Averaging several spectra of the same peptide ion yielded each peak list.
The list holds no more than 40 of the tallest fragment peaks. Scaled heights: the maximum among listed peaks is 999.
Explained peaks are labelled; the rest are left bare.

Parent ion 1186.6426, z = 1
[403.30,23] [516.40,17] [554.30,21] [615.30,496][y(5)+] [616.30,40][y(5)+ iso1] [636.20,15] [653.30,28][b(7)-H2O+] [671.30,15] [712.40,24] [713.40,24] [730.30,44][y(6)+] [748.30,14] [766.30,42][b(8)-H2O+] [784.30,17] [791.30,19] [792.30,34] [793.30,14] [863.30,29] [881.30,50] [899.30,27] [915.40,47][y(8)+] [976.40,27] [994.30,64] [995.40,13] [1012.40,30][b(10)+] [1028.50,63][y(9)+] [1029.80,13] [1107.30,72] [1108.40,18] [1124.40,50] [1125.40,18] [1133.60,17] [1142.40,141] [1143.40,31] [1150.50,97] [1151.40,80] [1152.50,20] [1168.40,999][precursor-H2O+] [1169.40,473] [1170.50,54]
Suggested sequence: GTLGQDVIDIR
Conf.: very strong
Competing matches: nothing close
PTMs: none
Elemental formula: C50H87N15O18
Calculated monoisotopic mass: 1185.6354 Da
Matched intensity: 54%
Bond coverage: 5 of 10
Residues the ladder does not order: G1-T2, G4-Q5, V7-I10

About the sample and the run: Material from Escherichia coli was analysed. Fragment ions were generated by CID. The fragment scans are low resolution (about ±0.5 m/z).